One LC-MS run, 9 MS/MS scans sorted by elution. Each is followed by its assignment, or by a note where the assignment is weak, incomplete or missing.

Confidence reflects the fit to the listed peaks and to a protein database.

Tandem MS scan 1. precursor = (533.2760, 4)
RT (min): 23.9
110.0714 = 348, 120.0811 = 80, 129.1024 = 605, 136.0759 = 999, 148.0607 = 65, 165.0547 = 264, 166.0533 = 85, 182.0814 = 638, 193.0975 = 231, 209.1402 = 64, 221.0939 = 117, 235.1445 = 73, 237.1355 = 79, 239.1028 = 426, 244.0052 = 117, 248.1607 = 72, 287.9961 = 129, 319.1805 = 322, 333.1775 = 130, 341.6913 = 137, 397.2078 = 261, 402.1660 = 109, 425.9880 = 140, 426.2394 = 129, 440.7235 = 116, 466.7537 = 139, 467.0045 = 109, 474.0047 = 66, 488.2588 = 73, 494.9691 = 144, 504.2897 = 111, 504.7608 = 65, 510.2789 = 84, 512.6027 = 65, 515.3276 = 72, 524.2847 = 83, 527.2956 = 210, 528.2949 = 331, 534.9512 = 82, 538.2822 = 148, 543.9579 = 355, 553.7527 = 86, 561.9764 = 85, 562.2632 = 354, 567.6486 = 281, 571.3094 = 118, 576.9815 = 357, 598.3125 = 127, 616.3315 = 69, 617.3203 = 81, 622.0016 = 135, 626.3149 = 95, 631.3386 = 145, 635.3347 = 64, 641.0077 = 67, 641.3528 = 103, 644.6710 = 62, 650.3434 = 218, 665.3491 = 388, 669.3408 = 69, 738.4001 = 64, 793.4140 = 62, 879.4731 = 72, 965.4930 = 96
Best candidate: GGGRISHQSQDKKIHVYGY
Estimated confidence: 99%
Matched peaks:
110.0714 = 348 (immonium H), 120.0811 = 80 (none), 129.1024 = 605 (none), 136.0759 = 999 (immonium Y), 148.0607 = 65 (none), 165.0547 = 264 (none), 166.0533 = 85 (none), 182.0814 = 638 (y1), 193.0975 = 231 (none), 209.1402 = 64 (internal HV-CO), 221.0939 = 117 (y2-H2O), 235.1445 = 73 (none), 237.1355 = 79 (internal HV), 239.1028 = 426 (y2), 244.0052 = 117 (none), 248.1607 = 72 (none), 287.9961 = 129 (none), 319.1805 = 322 (none), 333.1775 = 130 (b7^2), 341.6913 = 137 (none), 397.2078 = 261 (b8^2), 402.1660 = 109 (y3), 425.9880 = 140 (none), 426.2394 = 129 (none), 440.7235 = 116 (b9^2), 466.7537 = 139 (none), 467.0045 = 109 (none), 474.0047 = 66 (none), 488.2588 = 73 (none), 494.9691 = 144 (none), 504.2897 = 111 (y8^2), 504.7608 = 65 (none), 510.2789 = 84 (b6-H2O), 512.6027 = 65 (none), 515.3276 = 72 (none), 524.2847 = 83 (none), 527.2956 = 210 (none), 528.2949 = 331 (b6), 534.9512 = 82 (none), 538.2822 = 148 (none), 543.9579 = 355 (b15^3), 553.7527 = 86 (b11-NH3^2), 561.9764 = 85 (none), 562.2632 = 354 (b11^2), 567.6486 = 281 (none), 571.3094 = 118 (none), 576.9815 = 357 (b16^3), 598.3125 = 127 (none), 616.3315 = 69 (none), 617.3203 = 81 (y10-NH3^2), 622.0016 = 135 (none), 626.3149 = 95 (b12^2), 631.3386 = 145 (b17^3), 635.3347 = 64 (none), 641.0077 = 67 (none), 641.3528 = 103 (none), 644.6710 = 62 (none), 650.3434 = 218 (b18^3), 665.3491 = 388 (b7), 669.3408 = 69 (y11^2), 738.4001 = 64 (none), 793.4140 = 62 (b8), 879.4731 = 72 (y7), 965.4930 = 96 (none)

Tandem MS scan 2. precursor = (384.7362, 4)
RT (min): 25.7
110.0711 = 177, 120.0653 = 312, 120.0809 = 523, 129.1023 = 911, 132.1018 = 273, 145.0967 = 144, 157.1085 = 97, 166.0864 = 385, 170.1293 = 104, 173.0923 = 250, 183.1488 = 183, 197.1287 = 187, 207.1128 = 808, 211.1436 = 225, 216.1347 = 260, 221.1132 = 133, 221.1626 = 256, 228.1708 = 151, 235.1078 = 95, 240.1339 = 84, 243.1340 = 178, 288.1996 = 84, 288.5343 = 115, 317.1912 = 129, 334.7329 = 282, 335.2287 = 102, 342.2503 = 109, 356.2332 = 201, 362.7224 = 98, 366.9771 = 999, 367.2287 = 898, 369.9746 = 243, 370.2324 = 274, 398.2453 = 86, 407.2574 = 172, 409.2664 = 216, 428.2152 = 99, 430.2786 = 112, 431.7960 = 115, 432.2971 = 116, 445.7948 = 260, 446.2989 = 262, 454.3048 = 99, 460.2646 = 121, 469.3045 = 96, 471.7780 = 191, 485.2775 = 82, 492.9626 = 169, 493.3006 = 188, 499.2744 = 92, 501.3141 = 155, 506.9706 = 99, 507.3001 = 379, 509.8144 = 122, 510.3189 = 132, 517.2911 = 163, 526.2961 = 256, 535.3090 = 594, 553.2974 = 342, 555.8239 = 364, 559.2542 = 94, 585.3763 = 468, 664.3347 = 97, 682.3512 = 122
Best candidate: RRIPAEGRVALARA
Estimated confidence: 90%
Matched peaks:
110.0711 = 177 (none), 120.0653 = 312 (none), 120.0809 = 523 (none), 129.1023 = 911 (none), 132.1018 = 273 (none), 145.0967 = 144 (none), 157.1085 = 97 (b2^2), 166.0864 = 385 (none), 170.1293 = 104 (none), 173.0923 = 250 (none), 183.1488 = 183 (none), 197.1287 = 187 (none), 207.1128 = 808 (none), 211.1436 = 225 (none), 216.1347 = 260 (none), 221.1132 = 133 (none), 221.1626 = 256 (none), 228.1708 = 151 (none), 235.1078 = 95 (none), 240.1339 = 84 (none), 243.1340 = 178 (none), 288.1996 = 84 (none), 288.5343 = 115 (none), 317.1912 = 129 (y3), 334.7329 = 282 (none), 335.2287 = 102 (none), 342.2503 = 109 (none), 356.2332 = 201 (none), 362.7224 = 98 (none), 366.9771 = 999 (none), 367.2287 = 898 (none), 369.9746 = 243 (none), 370.2324 = 274 (y7-NH3^2), 398.2453 = 86 (none), 407.2574 = 172 (y8^2), 409.2664 = 216 (b3-NH3), 428.2152 = 99 (none), 430.2786 = 112 (y4), 431.7960 = 115 (none), 432.2971 = 116 (none), 445.7948 = 260 (none), 446.2989 = 262 (none), 454.3048 = 99 (none), 460.2646 = 121 (b8-NH3^2), 469.3045 = 96 (none), 471.7780 = 191 (y9^2), 485.2775 = 82 (none), 492.9626 = 169 (none), 493.3006 = 188 (none), 499.2744 = 92 (none), 501.3141 = 155 (y5), 506.9706 = 99 (none), 507.3001 = 379 (y10^2), 509.8144 = 122 (none), 510.3189 = 132 (none), 517.2911 = 163 (none), 526.2961 = 256 (none), 535.3090 = 594 (none), 553.2974 = 342 (none), 555.8239 = 364 (y11^2), 559.2542 = 94 (none), 585.3763 = 468 (none), 664.3347 = 97 (none), 682.3512 = 122 (none)

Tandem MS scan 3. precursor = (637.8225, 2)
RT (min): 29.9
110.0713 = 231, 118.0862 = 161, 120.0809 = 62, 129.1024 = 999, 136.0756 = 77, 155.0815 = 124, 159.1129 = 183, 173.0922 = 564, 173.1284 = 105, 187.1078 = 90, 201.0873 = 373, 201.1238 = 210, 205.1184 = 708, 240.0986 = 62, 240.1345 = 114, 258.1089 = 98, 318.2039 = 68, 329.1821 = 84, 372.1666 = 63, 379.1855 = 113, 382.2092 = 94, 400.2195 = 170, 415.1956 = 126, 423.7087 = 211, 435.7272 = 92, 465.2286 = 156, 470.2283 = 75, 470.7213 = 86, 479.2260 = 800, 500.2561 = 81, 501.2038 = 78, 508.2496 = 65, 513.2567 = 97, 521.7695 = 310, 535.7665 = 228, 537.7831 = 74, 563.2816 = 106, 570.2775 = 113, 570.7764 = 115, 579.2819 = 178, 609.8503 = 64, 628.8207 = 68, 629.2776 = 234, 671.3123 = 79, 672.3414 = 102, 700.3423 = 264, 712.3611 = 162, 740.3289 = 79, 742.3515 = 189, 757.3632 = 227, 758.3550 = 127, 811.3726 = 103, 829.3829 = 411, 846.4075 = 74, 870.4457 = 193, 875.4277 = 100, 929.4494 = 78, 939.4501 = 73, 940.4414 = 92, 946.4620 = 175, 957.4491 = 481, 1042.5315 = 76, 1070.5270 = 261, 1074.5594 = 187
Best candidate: AEKAYHEQLSV
Estimated confidence: 99%
Matched peaks:
110.0713 = 231 (immonium H), 118.0862 = 161 (y1), 120.0809 = 62 (none), 129.1024 = 999 (none), 136.0756 = 77 (immonium Y), 155.0815 = 124 (none), 159.1129 = 183 (none), 173.0922 = 564 (a2), 173.1284 = 105 (internal LS-CO), 187.1078 = 90 (y2-H2O), 201.0873 = 373 (b2), 201.1238 = 210 (internal LS), 205.1184 = 708 (y2), 240.0986 = 62 (internal EQ-H2O), 240.1345 = 114 (none), 258.1089 = 98 (internal EQ), 318.2039 = 68 (y3), 329.1821 = 84 (b3), 372.1666 = 63 (internal AYH), 379.1855 = 113 (none), 382.2092 = 94 (b4-H2O), 400.2195 = 170 (b4), 415.1956 = 126 (b7^2), 423.7087 = 211 (none), 435.7272 = 92 (none), 465.2286 = 156 (none), 470.2283 = 75 (none), 470.7213 = 86 (none), 479.2260 = 800 (b8^2), 500.2561 = 81 (none), 501.2038 = 78 (none), 508.2496 = 65 (internal HEQL), 513.2567 = 97 (none), 521.7695 = 310 (none), 535.7665 = 228 (b9^2), 537.7831 = 74 (y9^2), 563.2816 = 106 (b5), 570.2775 = 113 (b10-H2O^2), 570.7764 = 115 (b10-H2O^2 M+1), 579.2819 = 178 (b10^2), 609.8503 = 64 (none), 628.8207 = 68 (prec-H2O^2), 629.2776 = 234 (none), 671.3123 = 79 (none), 672.3414 = 102 (none), 700.3423 = 264 (b6), 712.3611 = 162 (y6), 740.3289 = 79 (none), 742.3515 = 189 (none), 757.3632 = 227 (none), 758.3550 = 127 (none), 811.3726 = 103 (b7-H2O), 829.3829 = 411 (b7), 846.4075 = 74 (none), 870.4457 = 193 (none), 875.4277 = 100 (y7), 929.4494 = 78 (a8), 939.4501 = 73 (none), 940.4414 = 92 (none), 946.4620 = 175 (y8), 957.4491 = 481 (b8), 1042.5315 = 76 (a9), 1070.5270 = 261 (b9), 1074.5594 = 187 (y9)

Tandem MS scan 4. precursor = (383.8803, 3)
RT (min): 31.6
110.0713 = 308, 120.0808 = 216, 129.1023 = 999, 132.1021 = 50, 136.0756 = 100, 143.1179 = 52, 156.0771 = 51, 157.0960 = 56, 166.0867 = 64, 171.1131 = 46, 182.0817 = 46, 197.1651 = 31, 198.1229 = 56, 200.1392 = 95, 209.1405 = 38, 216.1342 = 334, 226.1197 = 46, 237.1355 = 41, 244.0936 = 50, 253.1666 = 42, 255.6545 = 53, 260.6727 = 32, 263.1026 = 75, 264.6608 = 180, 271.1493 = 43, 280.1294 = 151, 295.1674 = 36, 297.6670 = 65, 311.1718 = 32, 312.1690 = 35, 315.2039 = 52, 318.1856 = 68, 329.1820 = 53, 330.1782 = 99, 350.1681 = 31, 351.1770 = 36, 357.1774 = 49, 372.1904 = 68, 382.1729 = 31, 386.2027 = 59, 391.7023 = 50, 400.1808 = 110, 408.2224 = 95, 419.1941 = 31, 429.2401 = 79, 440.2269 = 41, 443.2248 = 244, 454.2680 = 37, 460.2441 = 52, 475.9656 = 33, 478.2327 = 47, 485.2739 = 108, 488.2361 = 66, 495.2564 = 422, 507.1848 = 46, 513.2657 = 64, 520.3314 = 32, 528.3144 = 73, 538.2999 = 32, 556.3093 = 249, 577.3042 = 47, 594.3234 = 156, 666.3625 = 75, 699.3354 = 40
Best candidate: AKADGIVSKNF
Estimated confidence: 99%
Matched peaks:
110.0713 = 308 (none), 120.0808 = 216 (immonium F), 129.1023 = 999 (none), 132.1021 = 50 (none), 136.0756 = 100 (none), 143.1179 = 52 (none), 156.0771 = 51 (none), 157.0960 = 56 (none), 166.0867 = 64 (y1), 171.1131 = 46 (none), 182.0817 = 46 (none), 197.1651 = 31 (none), 198.1229 = 56 (none), 200.1392 = 95 (b2), 209.1405 = 38 (none), 216.1342 = 334 (none), 226.1197 = 46 (none), 237.1355 = 41 (none), 244.0936 = 50 (internal ADG), 253.1666 = 42 (b3-H2O), 255.6545 = 53 (none), 260.6727 = 32 (none), 263.1026 = 75 (y2-NH3), 264.6608 = 180 (none), 271.1493 = 43 (none), 280.1294 = 151 (y2), 295.1674 = 36 (none), 297.6670 = 65 (y5^2), 311.1718 = 32 (none), 312.1690 = 35 (internal SKN-H2O), 315.2039 = 52 (internal VSK), 318.1856 = 68 (none), 329.1820 = 53 (none), 330.1782 = 99 (internal SKN), 350.1681 = 31 (none), 351.1770 = 36 (none), 357.1774 = 49 (internal ADGI), 372.1904 = 68 (internal KADG), 382.1729 = 31 (none), 386.2027 = 59 (b4), 391.7023 = 50 (none), 400.1808 = 110 (none), 408.2224 = 95 (y3), 419.1941 = 31 (none), 429.2401 = 79 (none), 440.2269 = 41 (y8^2), 443.2248 = 244 (b5), 454.2680 = 37 (none), 460.2441 = 52 (none), 475.9656 = 33 (none), 478.2327 = 47 (y4-NH3), 485.2739 = 108 (none), 488.2361 = 66 (none), 495.2564 = 422 (y4), 507.1848 = 46 (none), 513.2657 = 64 (none), 520.3314 = 32 (none), 528.3144 = 73 (a6), 538.2999 = 32 (b6-H2O), 556.3093 = 249 (b6), 577.3042 = 47 (y5-NH3), 594.3234 = 156 (y5), 666.3625 = 75 (none), 699.3354 = 40 (none)

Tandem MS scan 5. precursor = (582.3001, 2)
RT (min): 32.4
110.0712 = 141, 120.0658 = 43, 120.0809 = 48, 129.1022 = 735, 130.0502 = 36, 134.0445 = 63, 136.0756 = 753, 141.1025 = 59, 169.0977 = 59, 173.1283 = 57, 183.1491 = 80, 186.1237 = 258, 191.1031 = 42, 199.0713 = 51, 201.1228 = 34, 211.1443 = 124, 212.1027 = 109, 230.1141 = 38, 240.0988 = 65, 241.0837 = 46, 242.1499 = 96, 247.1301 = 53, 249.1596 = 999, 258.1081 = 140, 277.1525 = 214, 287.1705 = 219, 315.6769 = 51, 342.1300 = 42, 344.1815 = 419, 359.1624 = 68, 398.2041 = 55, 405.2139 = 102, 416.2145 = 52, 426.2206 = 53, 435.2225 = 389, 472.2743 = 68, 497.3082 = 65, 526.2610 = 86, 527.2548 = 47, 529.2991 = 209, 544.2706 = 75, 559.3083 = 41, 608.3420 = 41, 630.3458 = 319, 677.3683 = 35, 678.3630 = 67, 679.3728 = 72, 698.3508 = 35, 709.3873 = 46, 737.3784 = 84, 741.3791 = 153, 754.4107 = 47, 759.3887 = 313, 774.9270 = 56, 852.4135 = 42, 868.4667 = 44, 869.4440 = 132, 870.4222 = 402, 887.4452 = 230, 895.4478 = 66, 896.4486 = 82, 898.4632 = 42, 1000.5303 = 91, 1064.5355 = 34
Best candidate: YLQETGKPLD
Estimated confidence: 99%
Matched peaks:
110.0712 = 141 (none), 120.0658 = 43 (none), 120.0809 = 48 (none), 129.1022 = 735 (none), 130.0502 = 36 (none), 134.0445 = 63 (y1), 136.0756 = 753 (immonium Y), 141.1025 = 59 (none), 169.0977 = 59 (none), 173.1283 = 57 (none), 183.1491 = 80 (internal PL-CO), 186.1237 = 258 (internal GK), 191.1031 = 42 (none), 199.0713 = 51 (none), 201.1228 = 34 (none), 211.1443 = 124 (internal PL), 212.1027 = 109 (none), 230.1141 = 38 (internal QE-CO), 240.0988 = 65 (internal QE-H2O), 241.0837 = 46 (none), 242.1499 = 96 (internal LQ), 247.1301 = 53 (y2), 249.1596 = 999 (a2), 258.1081 = 140 (internal QE), 277.1525 = 214 (b2), 287.1705 = 219 (internal TGK), 315.6769 = 51 (y6^2), 342.1300 = 42 (none), 344.1815 = 419 (y3), 359.1624 = 68 (none), 398.2041 = 55 (none), 405.2139 = 102 (b3), 416.2145 = 52 (internal ETGK), 426.2206 = 53 (none), 435.2225 = 389 (y8-H2O^2), 472.2743 = 68 (y4), 497.3082 = 65 (none), 526.2610 = 86 (none), 527.2548 = 47 (none), 529.2991 = 209 (y5), 544.2706 = 75 (none), 559.3083 = 41 (none), 608.3420 = 41 (none), 630.3458 = 319 (y6), 677.3683 = 35 (none), 678.3630 = 67 (none), 679.3728 = 72 (none), 698.3508 = 35 (none), 709.3873 = 46 (none), 737.3784 = 84 (none), 741.3791 = 153 (y7-H2O), 754.4107 = 47 (none), 759.3887 = 313 (y7), 774.9270 = 56 (none), 852.4135 = 42 (none), 868.4667 = 44 (none), 869.4440 = 132 (y8-H2O), 870.4222 = 402 (y8-NH3), 887.4452 = 230 (y8), 895.4478 = 66 (none), 896.4486 = 82 (none), 898.4632 = 42 (none), 1000.5303 = 91 (y9), 1064.5355 = 34 (none)

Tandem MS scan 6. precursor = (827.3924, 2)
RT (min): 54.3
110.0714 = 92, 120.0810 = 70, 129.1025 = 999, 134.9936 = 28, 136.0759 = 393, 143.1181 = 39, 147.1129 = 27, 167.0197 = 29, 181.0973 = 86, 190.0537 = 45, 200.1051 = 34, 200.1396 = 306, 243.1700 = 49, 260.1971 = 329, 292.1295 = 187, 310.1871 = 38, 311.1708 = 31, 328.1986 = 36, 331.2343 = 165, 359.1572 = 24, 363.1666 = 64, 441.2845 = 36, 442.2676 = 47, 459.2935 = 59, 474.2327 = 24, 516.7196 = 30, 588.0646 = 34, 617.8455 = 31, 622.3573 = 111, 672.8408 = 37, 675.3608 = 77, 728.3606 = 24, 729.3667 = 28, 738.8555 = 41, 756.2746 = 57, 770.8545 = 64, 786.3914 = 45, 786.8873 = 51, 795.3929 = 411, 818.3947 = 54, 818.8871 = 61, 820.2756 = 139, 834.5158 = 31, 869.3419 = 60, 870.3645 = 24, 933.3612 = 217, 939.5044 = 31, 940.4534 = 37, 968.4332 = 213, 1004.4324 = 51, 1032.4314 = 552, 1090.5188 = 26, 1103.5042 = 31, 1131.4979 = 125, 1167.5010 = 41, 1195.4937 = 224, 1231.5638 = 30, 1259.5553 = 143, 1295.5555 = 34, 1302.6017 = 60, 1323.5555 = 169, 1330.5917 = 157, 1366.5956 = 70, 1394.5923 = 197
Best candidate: (ac)-M(ox)DDREDLVYQAKL
Estimated confidence: 99%
Matched peaks:
110.0714 = 92 (none), 120.0810 = 70 (none), 129.1025 = 999 (none), 134.9936 = 28 (none), 136.0759 = 393 (immonium Y), 143.1181 = 39 (none), 147.1129 = 27 (none), 167.0197 = 29 (none), 181.0973 = 86 (none), 190.0537 = 45 (b1), 200.1051 = 34 (internal QA), 200.1396 = 306 (internal AK), 243.1700 = 49 (y2-NH3), 260.1971 = 329 (y2), 292.1295 = 187 (internal YQ), 310.1871 = 38 (none), 311.1708 = 31 (none), 328.1986 = 36 (internal QAK), 331.2343 = 165 (y3), 359.1572 = 24 (none), 363.1666 = 64 (internal YQA), 441.2845 = 36 (y4-H2O), 442.2676 = 47 (y4-NH3), 459.2935 = 59 (y4), 474.2327 = 24 (none), 516.7196 = 30 (b8^2), 588.0646 = 34 (none), 617.8455 = 31 (y10^2), 622.3573 = 111 (y5), 672.8408 = 37 (none), 675.3608 = 77 (y11^2), 728.3606 = 24 (none), 729.3667 = 28 (none), 738.8555 = 41 (none), 756.2746 = 57 (none), 770.8545 = 64 (none), 786.3914 = 45 (none), 786.8873 = 51 (none), 795.3929 = 411 (prec-CH4SO^2), 818.3947 = 54 (prec-H2O^2), 818.8871 = 61 (prec-NH3^2), 820.2756 = 139 (b6), 834.5158 = 31 (y7), 869.3419 = 60 (none), 870.3645 = 24 (none), 933.3612 = 217 (b7), 939.5044 = 31 (none), 940.4534 = 37 (none), 968.4332 = 213 (b8-CH4SO), 1004.4324 = 51 (a8), 1032.4314 = 552 (b8), 1090.5188 = 26 (none), 1103.5042 = 31 (none), 1131.4979 = 125 (b9-CH4SO), 1167.5010 = 41 (a9), 1195.4937 = 224 (b9), 1231.5638 = 30 (none), 1259.5553 = 143 (b10-CH4SO), 1295.5555 = 34 (a10), 1302.6017 = 60 (none), 1323.5555 = 169 (b10), 1330.5917 = 157 (b11-CH4SO), 1366.5956 = 70 (a11), 1394.5923 = 197 (b11)

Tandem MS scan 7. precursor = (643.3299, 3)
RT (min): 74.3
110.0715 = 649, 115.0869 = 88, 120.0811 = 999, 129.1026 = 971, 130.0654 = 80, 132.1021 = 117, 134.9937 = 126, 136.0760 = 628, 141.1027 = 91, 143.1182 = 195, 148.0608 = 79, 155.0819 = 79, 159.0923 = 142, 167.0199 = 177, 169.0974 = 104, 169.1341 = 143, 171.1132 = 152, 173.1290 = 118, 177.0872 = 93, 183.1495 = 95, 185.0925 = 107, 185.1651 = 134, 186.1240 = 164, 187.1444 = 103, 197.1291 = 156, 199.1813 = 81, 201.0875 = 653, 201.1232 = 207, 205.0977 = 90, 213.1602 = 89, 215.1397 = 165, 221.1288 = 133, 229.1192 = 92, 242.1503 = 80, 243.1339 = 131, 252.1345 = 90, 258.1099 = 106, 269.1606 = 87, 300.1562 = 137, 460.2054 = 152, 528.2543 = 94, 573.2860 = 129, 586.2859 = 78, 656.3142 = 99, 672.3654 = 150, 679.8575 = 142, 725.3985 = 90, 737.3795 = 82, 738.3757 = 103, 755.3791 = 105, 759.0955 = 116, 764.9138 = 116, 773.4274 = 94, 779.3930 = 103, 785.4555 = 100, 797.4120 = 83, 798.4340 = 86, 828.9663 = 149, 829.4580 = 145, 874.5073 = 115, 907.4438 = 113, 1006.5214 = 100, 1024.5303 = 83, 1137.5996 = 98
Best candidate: TTQELVQAFTHAPATLEA
Estimated confidence: 60%
Matched peaks:
110.0715 = 649 (immonium H), 115.0869 = 88 (none), 120.0811 = 999 (immonium F), 129.1026 = 971 (none), 130.0654 = 80 (none), 132.1021 = 117 (none), 134.9937 = 126 (none), 136.0760 = 628 (none), 141.1027 = 91 (none), 143.1182 = 195 (none), 148.0608 = 79 (none), 155.0819 = 79 (none), 159.0923 = 142 (none), 167.0199 = 177 (none), 169.0974 = 104 (none), 169.1341 = 143 (none), 171.1132 = 152 (none), 173.1290 = 118 (none), 177.0872 = 93 (none), 183.1495 = 95 (none), 185.0925 = 107 (b2-H2O), 185.1651 = 134 (none), 186.1240 = 164 (none), 187.1444 = 103 (none), 197.1291 = 156 (none), 199.1813 = 81 (none), 201.0875 = 653 (y2-H2O), 201.1232 = 207 (none), 205.0977 = 90 (none), 213.1602 = 89 (none), 215.1397 = 165 (none), 221.1288 = 133 (none), 229.1192 = 92 (none), 242.1503 = 80 (none), 243.1339 = 131 (none), 252.1345 = 90 (none), 258.1099 = 106 (none), 269.1606 = 87 (none), 300.1562 = 137 (none), 460.2054 = 152 (b4), 528.2543 = 94 (none), 573.2860 = 129 (b5), 586.2859 = 78 (none), 656.3142 = 99 (none), 672.3654 = 150 (b6), 679.8575 = 142 (none), 725.3985 = 90 (none), 737.3795 = 82 (none), 738.3757 = 103 (none), 755.3791 = 105 (none), 759.0955 = 116 (none), 764.9138 = 116 (none), 773.4274 = 94 (none), 779.3930 = 103 (none), 785.4555 = 100 (none), 797.4120 = 83 (none), 798.4340 = 86 (none), 828.9663 = 149 (none), 829.4580 = 145 (none), 874.5073 = 115 (none), 907.4438 = 113 (none), 1006.5214 = 100 (none), 1024.5303 = 83 (none), 1137.5996 = 98 (none)

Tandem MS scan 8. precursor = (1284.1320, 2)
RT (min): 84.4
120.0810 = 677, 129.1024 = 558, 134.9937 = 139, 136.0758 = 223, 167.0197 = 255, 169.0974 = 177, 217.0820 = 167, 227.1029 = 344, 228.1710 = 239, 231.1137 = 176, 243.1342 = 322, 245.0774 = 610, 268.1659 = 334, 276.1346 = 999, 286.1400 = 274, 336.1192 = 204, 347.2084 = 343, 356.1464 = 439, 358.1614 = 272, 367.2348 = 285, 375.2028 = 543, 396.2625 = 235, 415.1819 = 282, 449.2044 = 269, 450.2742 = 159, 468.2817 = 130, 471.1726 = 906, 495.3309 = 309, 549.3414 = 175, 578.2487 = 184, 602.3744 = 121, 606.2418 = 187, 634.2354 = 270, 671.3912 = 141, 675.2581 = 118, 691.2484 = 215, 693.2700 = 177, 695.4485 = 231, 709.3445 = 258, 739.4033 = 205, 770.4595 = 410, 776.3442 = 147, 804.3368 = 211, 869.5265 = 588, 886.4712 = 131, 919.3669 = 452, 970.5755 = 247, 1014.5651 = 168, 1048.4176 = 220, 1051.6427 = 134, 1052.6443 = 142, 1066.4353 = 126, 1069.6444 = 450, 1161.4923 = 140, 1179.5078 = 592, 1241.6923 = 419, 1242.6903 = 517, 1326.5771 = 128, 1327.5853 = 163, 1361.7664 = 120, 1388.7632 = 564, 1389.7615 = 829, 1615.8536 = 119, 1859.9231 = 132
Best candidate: GAFVKPAVVTVGDFPEEDYGLDEI
Estimated confidence: 90%
Matched peaks:
120.0810 = 677 (immonium F), 129.1024 = 558 (none), 134.9937 = 139 (none), 136.0758 = 223 (immonium Y), 167.0197 = 255 (none), 169.0974 = 177 (none), 217.0820 = 167 (none), 227.1029 = 344 (none), 228.1710 = 239 (none), 231.1137 = 176 (none), 243.1342 = 322 (y2-H2O), 245.0774 = 610 (none), 268.1659 = 334 (internal PAV), 276.1346 = 999 (b3), 286.1400 = 274 (internal GLD), 336.1192 = 204 (internal DYG), 347.2084 = 343 (a4), 356.1464 = 439 (internal PEE), 358.1614 = 272 (y3-H2O), 367.2348 = 285 (internal PAVV), 375.2028 = 543 (b4), 396.2625 = 235 (internal VKPA), 415.1819 = 282 (internal GLDE), 449.2044 = 269 (internal DYGL), 450.2742 = 159 (none), 468.2817 = 130 (internal PAVVT), 471.1726 = 906 (internal PEED), 495.3309 = 309 (none), 549.3414 = 175 (none), 578.2487 = 184 (none), 602.3744 = 121 (none), 606.2418 = 187 (none), 634.2354 = 270 (internal PEEDY), 671.3912 = 141 (b7), 675.2581 = 118 (none), 691.2484 = 215 (none), 693.2700 = 177 (none), 695.4485 = 231 (none), 709.3445 = 258 (y6), 739.4033 = 205 (none), 770.4595 = 410 (b8), 776.3442 = 147 (none), 804.3368 = 211 (none), 869.5265 = 588 (b9), 886.4712 = 131 (none), 919.3669 = 452 (none), 970.5755 = 247 (b10), 1014.5651 = 168 (none), 1048.4176 = 220 (none), 1051.6427 = 134 (b11-H2O), 1052.6443 = 142 (b11-H2O M+1), 1066.4353 = 126 (none), 1069.6444 = 450 (b11), 1161.4923 = 140 (y10-H2O), 1179.5078 = 592 (y10), 1241.6923 = 419 (b13), 1242.6903 = 517 (b13 M+1), 1326.5771 = 128 (y11), 1327.5853 = 163 (y11 M+1), 1361.7664 = 120 (none), 1388.7632 = 564 (b14), 1389.7615 = 829 (b14 M+1), 1615.8536 = 119 (none), 1859.9231 = 132 (none)

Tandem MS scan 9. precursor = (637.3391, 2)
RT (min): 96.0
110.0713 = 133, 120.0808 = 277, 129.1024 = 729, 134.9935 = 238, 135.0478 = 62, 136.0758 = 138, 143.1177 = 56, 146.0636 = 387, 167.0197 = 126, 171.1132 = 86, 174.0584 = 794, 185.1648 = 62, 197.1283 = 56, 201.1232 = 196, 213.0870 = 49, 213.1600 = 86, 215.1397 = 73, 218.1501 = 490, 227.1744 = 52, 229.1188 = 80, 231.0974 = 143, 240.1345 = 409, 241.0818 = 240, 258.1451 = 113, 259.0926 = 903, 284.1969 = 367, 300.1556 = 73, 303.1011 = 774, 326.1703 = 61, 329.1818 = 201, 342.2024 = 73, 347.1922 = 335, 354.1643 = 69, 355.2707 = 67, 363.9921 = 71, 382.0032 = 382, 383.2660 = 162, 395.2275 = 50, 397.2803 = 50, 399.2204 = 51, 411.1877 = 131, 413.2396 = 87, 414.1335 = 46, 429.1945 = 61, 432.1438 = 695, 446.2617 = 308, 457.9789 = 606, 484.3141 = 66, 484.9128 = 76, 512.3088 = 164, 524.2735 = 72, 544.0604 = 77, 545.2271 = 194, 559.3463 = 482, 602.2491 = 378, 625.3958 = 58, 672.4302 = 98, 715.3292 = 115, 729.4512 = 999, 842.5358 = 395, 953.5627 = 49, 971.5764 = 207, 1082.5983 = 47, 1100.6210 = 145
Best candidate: (ac)-MEEIGILVEKA
Estimated confidence: 99%
Matched peaks:
110.0713 = 133 (none), 120.0808 = 277 (none), 129.1024 = 729 (none), 134.9935 = 238 (none), 135.0478 = 62 (none), 136.0758 = 138 (none), 143.1177 = 56 (internal IG-CO), 146.0636 = 387 (a1), 167.0197 = 126 (none), 171.1132 = 86 (internal IG), 174.0584 = 794 (b1), 185.1648 = 62 (internal LV-CO), 197.1283 = 56 (none), 201.1232 = 196 (y2-NH3), 213.0870 = 49 (none), 213.1600 = 86 (internal LV), 215.1397 = 73 (none), 218.1501 = 490 (y2), 227.1744 = 52 (internal IL), 229.1188 = 80 (internal VE), 231.0974 = 143 (internal EE-CO), 240.1345 = 409 (internal EK-H2O), 241.0818 = 240 (internal EE-H2O), 258.1451 = 113 (internal EK), 259.0926 = 903 (internal EE), 284.1969 = 367 (internal IGI), 300.1556 = 73 (internal EIG), 303.1011 = 774 (b2), 326.1703 = 61 (none), 329.1818 = 201 (y3-H2O), 342.2024 = 73 (internal LVE), 347.1922 = 335 (y3), 354.1643 = 69 (none), 355.2707 = 67 (none), 363.9921 = 71 (none), 382.0032 = 382 (none), 383.2660 = 162 (internal GILV), 395.2275 = 50 (none), 397.2803 = 50 (internal IGIL), 399.2204 = 51 (none), 411.1877 = 131 (none), 413.2396 = 87 (internal EIGI), 414.1335 = 46 (b3-H2O), 429.1945 = 61 (none), 432.1438 = 695 (b3), 446.2617 = 308 (y4), 457.9789 = 606 (none), 484.3141 = 66 (none), 484.9128 = 76 (none), 512.3088 = 164 (none), 524.2735 = 72 (none), 544.0604 = 77 (none), 545.2271 = 194 (b4), 559.3463 = 482 (y5), 602.2491 = 378 (b5), 625.3958 = 58 (none), 672.4302 = 98 (y6), 715.3292 = 115 (b6), 729.4512 = 999 (y7), 842.5358 = 395 (y8), 953.5627 = 49 (y9-H2O), 971.5764 = 207 (y9), 1082.5983 = 47 (none), 1100.6210 = 145 (y10)

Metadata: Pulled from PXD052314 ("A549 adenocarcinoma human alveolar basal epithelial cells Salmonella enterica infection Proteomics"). Organisms in this study: Escherichia coli and Homo sapiens. Experimental condition: strain: A549; material: cells. No protease was used to prepare these peptides. Spectra from Orbitrap Exploris 480, fragmentation method HCD.